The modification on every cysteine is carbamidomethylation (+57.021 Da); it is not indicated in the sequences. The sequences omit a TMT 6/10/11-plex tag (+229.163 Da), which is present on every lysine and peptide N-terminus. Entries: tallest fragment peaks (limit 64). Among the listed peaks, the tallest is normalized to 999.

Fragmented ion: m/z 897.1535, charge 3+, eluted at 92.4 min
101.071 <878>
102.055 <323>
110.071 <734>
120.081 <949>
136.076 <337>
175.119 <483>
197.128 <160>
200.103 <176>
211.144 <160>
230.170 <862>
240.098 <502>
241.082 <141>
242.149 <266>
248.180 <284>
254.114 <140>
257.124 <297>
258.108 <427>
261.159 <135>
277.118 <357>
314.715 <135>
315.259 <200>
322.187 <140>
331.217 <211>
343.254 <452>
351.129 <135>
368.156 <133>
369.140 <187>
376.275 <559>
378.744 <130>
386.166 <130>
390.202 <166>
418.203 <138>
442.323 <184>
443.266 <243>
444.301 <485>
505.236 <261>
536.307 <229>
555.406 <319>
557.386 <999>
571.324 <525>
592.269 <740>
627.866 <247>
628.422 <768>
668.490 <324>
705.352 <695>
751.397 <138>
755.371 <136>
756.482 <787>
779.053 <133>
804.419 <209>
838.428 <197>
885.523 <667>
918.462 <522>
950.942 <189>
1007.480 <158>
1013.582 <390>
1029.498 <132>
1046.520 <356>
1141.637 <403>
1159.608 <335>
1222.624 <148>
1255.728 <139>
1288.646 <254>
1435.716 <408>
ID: TIIAQEQQIFELQNVISSNER
Probability: 99%
Mods: only the fixed ones
Cleavages seen: 19 of 20
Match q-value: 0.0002
Protein: Fibrinogen gamma chain (FGG, I3JVB3)
Position in protein: 119-139
Order not fixed by the main ion series: N19-E20
Peak labels:
y1: 175.119
y3: 418.203
y4: 505.236
y5: 592.269
y6: 705.352
y7: 804.419
y8: 918.462
y9: 1046.520
y10: 1159.608
y11: 1288.646
y12: 1435.716
b1: 331.217
b2: 444.301
b3: 557.386
b4: 628.422
b5: 756.482
b6: 885.523
b7: 1013.582
b8: 1141.637
y9-NH3: 1029.498
internal AQ: 200.103
internal QE-H2O: 240.098
internal QI: 242.149
internal QQ: 257.124
internal QE: 258.108
internal IF: 261.159
internal FE: 277.118
internal QEQ-H2O: 368.156
internal QEQ: 386.166
internal IFE: 390.202
immonium Q: 101.071
immonium E: 102.055
immonium F: 120.081
whole tag: 230.170

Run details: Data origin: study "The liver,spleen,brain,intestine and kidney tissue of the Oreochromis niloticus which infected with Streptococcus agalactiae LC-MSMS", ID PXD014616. The biological material was derived from Oreochromis niloticus niloticus. The sample: fraction: 10. Protease: trypsin. Acquisition: HCD on Q Exactive.